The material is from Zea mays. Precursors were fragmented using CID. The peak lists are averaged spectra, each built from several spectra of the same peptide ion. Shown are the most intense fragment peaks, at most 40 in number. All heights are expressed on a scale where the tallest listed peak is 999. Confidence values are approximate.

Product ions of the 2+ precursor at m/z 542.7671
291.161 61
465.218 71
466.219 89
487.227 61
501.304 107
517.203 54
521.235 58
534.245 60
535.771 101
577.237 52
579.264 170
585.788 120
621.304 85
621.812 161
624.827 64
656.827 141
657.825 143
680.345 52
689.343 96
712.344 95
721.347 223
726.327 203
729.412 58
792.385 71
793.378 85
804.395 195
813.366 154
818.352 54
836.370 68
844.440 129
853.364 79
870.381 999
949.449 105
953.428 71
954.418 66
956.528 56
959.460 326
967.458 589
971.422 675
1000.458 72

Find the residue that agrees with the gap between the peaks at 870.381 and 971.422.
The distance between the peaks is 101.041, which fits the residue mass of threonine (T), 101.048.

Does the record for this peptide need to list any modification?
No, there is none to report.

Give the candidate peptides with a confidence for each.
ITGSFNSSGSK
Posterior probability: 0.99

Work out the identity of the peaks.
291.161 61 y3
465.218 71 y5
466.219 89 ?
487.227 61 ?
501.304 107 ?
517.203 54 ?
521.235 58 ?
534.245 60 precursor-NH3^2
535.771 101 ?
577.237 52 ?
579.264 170 y6
585.788 120 ?
621.304 85 ?
621.812 161 ?
624.827 64 ?
656.827 141 ?
657.825 143 ?
680.345 52 ?
689.343 96 ?
712.344 95 ?
721.347 223 ?
726.327 203 y7
729.412 58 ?
792.385 71 ?
793.378 85 ?
804.395 195 ?
813.366 154 y8
818.352 54 ?
836.370 68 ?
844.440 129 ?
853.364 79 y9-NH3
870.381 999 y9
949.449 105 ?
953.428 71 y10-H2O
954.418 66 y10-H2O+i
956.528 56 ?
959.460 326 ?
967.458 589 ?
971.422 675 y10
1000.458 72 ?

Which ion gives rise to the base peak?
Assignment for m/z 870.381: y9, i.e. the last 9 residues (GSFNSSGSK), charge 1+.

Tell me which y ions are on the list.
y3, y5, y6, y7, y8, y9 and y10.

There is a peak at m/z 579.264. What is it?
The annotation at m/z 579.264 is y6, which stands for the last 6 residues (NSSGSK), charge 1+.